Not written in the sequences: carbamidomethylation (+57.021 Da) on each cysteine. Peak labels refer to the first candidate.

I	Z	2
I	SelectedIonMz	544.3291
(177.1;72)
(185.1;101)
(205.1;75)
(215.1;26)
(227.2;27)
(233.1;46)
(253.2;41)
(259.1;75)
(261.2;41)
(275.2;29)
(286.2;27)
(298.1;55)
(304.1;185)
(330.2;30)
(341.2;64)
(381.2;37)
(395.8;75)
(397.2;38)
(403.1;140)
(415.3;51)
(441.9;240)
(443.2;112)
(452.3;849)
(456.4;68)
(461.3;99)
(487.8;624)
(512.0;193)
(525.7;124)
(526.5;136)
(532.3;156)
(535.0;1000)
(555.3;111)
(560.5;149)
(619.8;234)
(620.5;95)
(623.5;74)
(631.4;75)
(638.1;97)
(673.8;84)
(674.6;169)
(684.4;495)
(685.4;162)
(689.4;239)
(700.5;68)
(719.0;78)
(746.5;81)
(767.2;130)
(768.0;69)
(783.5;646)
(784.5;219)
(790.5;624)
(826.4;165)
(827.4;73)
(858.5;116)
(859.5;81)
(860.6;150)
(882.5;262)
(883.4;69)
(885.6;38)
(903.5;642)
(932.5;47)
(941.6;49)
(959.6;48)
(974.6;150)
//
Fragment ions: 275.2 -> y2 | 461.3 -> y3 | 560.5 -> y4 | 689.4 -> y5 | 790.5 -> y6 | 395.8 -> y6++ | 903.5 -> y7 | 452.3 -> y7++ | 974.6 -> y8 | 487.8 -> y8++ | 185.1 -> b2 | 298.1 -> b3 | 941.6 -> b8 | 885.6 -> y7-H2O | 381.2 -> b4-H2O | 443.2 -> y3-H2O or y7-H2O++ | 535.0 -> precursor-H2O++
Peptide call: IALTEVWKK
Confidence: confident
Mods: none
Calculated mass: 1086.6437 Da
Mass error: -0.1 ppm
Matched intensity: 46%
Source protein: Formate--tetrahydrofolate ligase (fhs, A6QHR5)
Stretches of unproven order: none

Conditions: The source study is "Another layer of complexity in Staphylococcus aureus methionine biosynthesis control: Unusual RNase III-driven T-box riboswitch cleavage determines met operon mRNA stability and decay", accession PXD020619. Taxonomy: Staphylococcus aureus subsp. aureus str. Newman. Recorded for this sample: strain: Newman; material: cells; medium: chemically defined medium without methionine; treatment: methionine addition after methionine deprivation; dose: 10 mM methionine. Proteins were digested with trypsin. Fragment tolerance: 0.5 m/z.